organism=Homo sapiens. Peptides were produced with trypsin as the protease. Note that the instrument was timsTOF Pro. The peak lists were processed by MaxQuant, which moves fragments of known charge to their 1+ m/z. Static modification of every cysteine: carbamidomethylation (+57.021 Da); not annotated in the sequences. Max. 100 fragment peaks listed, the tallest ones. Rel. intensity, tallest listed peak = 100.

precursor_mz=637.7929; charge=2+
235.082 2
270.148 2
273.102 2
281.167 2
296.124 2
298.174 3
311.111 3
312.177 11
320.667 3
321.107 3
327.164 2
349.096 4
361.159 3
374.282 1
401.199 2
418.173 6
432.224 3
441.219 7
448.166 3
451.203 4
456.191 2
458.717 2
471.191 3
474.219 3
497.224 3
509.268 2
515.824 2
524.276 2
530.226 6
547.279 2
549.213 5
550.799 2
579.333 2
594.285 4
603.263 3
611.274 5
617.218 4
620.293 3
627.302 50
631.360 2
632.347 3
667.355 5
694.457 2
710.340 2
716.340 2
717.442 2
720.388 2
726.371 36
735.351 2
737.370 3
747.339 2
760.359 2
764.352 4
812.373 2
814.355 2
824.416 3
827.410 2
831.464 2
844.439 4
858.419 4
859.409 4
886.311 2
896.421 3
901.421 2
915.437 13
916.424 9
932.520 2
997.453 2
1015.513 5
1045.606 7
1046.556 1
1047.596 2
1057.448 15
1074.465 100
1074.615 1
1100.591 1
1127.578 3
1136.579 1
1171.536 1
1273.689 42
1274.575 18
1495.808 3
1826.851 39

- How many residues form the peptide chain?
  Number of residues: 10.

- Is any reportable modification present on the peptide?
  The answer is no.

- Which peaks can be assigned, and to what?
  - y2 +HR, 312.177
- y3 +E, 441.219
- y4 +W, 627.302
- y5 +V, 726.371
- y8 +CGM, 1074.465
- y9++ +L, 594.285
- b3 +SLC, 361.159
- b4 +G, 418.173
- b5 +M, 549.213
- y7-H2O, 896.421
- y8-NH3, 1057.448
- precursor, 1274.575
- internal GMVW, 474.219

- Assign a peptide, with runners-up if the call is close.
  SLCGMVWEHR
Match confidence: secure

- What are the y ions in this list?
  y2, y3, y4, y5, y8 and y9.

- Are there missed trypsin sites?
  Zero.

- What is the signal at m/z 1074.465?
  That peak, m/z 1074.465, is y8: the last 8 residues (CGMVWEHR), charge 1+.